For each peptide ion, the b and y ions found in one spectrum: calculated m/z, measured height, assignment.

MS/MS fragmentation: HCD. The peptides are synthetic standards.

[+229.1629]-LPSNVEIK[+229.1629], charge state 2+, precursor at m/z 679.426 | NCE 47
343.254,100 (b1)
376.276,96 (y1)
440.307,5 (b2)
489.360,58 (y2)
527.339,9 (b3)
618.402,35 (y3)
641.382,23 (b4)
717.471,13 (y4)
740.450,8 (b5)
831.514,6 (y5)
869.493,13 (b6)
918.546,9 (y6)
1015.599,18 (y7)

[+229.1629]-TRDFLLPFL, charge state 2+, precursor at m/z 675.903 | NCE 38
132.102,4 (y1)
279.170,53 (y2)
331.218,1 (b1)
375.211,27 (b4++)
376.223,76 (y3)
431.753,59 (b5++)
487.319,4 (b2)
488.295,100 (b6++)
489.307,6 (y4)
536.821,87 (b7++)
602.346,13 (b3)
610.355,24 (b8++)
749.414,9 (b4)
862.498,38 (b5)
975.582,58 (b6)
1219.704,2 (b8)

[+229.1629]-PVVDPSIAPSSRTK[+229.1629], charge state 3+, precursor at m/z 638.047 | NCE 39
360.732,1 (y4++)
376.276,6 (y1)
426.291,12 (b2)
452.774,6 (y6++)
477.323,5 (y2)
488.293,4 (y7++)
525.360,8 (b3)
544.835,2 (y8++)
588.351,1 (y9++)
636.877,100 (y10++)
640.387,60 (b4)
694.391,3 (y11++)
718.409,1 (b12++)
743.925,3 (y12++)
793.459,2 (y13++)
807.489,3 (y5)
824.472,10 (b6)
904.541,10 (y6)
937.556,2 (b7)
975.578,5 (y7)
1008.593,2 (b8)
1088.662,2 (y8)
1272.747,8 (y10)
1387.774,1 (y11)

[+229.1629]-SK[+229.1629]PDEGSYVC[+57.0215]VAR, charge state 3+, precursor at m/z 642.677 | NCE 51
175.119,100 (y1)
246.156,15 (y2)
253.131,2 (y4++)
317.202,33 (b1)
337.734,13 (b2++)
345.224,10 (y3)
386.260,6 (b3++)
443.774,61 (b4++)
505.255,13 (y4)
508.295,14 (b5++)
536.806,23 (b6++)
580.322,28 (b7++)
604.324,7 (y5)
661.853,3 (b8++)
674.460,8 (b2)
711.387,2 (b9++)
767.387,4 (y6)
854.419,2 (y7)
886.540,4 (b4)
911.440,10 (y8)
1015.582,1 (b5)
1040.483,12 (y9)
1072.604,2 (b6)
1155.510,1 (y10)
1159.636,2 (b7)
1252.563,4 (y11)

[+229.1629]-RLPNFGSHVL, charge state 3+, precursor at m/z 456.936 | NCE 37
132.102,4 (y1)
193.639,2 (b1++)
231.170,7 (y2)
355.729,6 (b4++)
386.271,5 (b1)
429.263,5 (b5++)
457.774,38 (b6++)
499.355,2 (b2)
501.290,100 (b7++)
569.820,24 (b8++)
710.451,2 (b4)
914.541,3 (b6)
1001.573,13 (b7)

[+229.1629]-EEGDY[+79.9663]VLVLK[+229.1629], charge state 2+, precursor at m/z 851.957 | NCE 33
359.213,50 (b1)
376.276,100 (y1)
488.255,57 (b2)
489.360,90 (y2)
545.277,10 (b3)
588.428,33 (y3)
660.304,51 (b4)
701.512,24 (y4)
800.581,10 (y5)
903.333,13 (b5)
1002.402,18 (b6)
1043.610,17 (y6)
1115.486,23 (b7)
1158.637,4 (y7)
1214.554,27 (b8)
1215.659,20 (y8)
1327.638,15 (b9)
1344.701,5 (y9)

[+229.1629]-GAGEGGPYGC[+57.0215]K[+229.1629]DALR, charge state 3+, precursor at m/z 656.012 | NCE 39
175.119,80 (y1)
287.192,17 (b1)
288.203,7 (y2)
358.229,15 (b2)
359.240,100 (y3)
415.250,13 (b3)
416.266,4 (y5++)
474.267,6 (y4)
496.281,2 (y6++)
524.792,5 (y7++)
544.293,18 (b4)
601.314,11 (b5)
654.850,6 (y9++)
658.336,45 (b6)
683.361,4 (y10++)
711.872,13 (y11++)
746.885,2 (b11++)
755.389,2 (b7)
776.393,2 (y12++)
804.398,28 (b12++)
804.904,27 (y13++)
839.917,7 (b13++)
840.422,8 (y14++)
896.459,10 (b14++)
918.452,4 (b8)
975.473,2 (b9)
1048.577,4 (y7)
1135.504,2 (b10)
1211.640,1 (y8)
1308.693,1 (y9)

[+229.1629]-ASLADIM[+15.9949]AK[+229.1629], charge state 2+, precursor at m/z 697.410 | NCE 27
301.207,39 (b1)
376.276,36 (y1)
388.239,14 (b2)
447.313,16 (y2)
501.323,21 (b3)
572.361,23 (b4)
594.348,10 (y3)
687.387,100 (b5)
707.432,55 (y4)
800.472,21 (b6)
822.459,12 (y5)
893.496,10 (y6)
1006.580,10 (y7)
1018.544,9 (b8)
1093.612,16 (y8)

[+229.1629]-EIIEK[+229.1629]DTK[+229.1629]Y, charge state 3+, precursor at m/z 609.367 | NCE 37
359.213,66 (b1)
472.297,47 (b2)
536.344,14 (b5++)
539.339,21 (y2)
556.839,29 (y5++)
585.381,30 (b3)
593.858,100 (b6++)
621.361,17 (y6++)
640.387,97 (y3)
644.382,10 (b7++)
677.903,34 (y7++)
714.424,41 (b4)
734.445,68 (y8++)
755.414,28 (y4)
1112.672,6 (y5)
1186.708,9 (b6)
1241.714,8 (y6)

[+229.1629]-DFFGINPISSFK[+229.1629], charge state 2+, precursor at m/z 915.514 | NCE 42
345.197,100 (b1)
376.276,38 (y1)
492.266,49 (b2)
523.344,18 (y2)
610.376,19 (y3)
639.334,33 (b3)
696.355,78 (b4)
697.408,30 (y4)
809.440,19 (b5)
907.545,22 (y6)
923.482,28 (b6)
1020.535,3 (b7)
1021.588,7 (y7)
1133.619,2 (b8)
1134.672,2 (y8)
1191.693,2 (y9)

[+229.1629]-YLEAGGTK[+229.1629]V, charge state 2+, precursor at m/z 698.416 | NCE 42
393.234,100 (b1)
475.344,22 (y2)
506.318,37 (b2)
576.392,10 (y3)
633.413,12 (y4)
635.360,52 (b3)
639.877,3 (b8++)
690.435,26 (y5)
706.397,20 (b4)
761.472,26 (y6)
763.419,10 (b5)
820.440,8 (b6)
890.514,14 (y7)
921.488,6 (b7)
1003.599,12 (y8)

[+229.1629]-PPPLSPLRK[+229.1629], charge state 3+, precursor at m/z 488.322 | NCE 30
327.223,12 (b1)
371.760,13 (y4++)
376.276,82 (y1)
415.276,8 (y5++)
424.276,3 (b2)
471.819,21 (y6++)
520.345,21 (y7++)
544.345,20 (b8++)
568.871,100 (y8++)
634.413,31 (b4)
721.445,46 (b5)
742.514,7 (y4)
1039.682,16 (y7)
1136.735,29 (y8)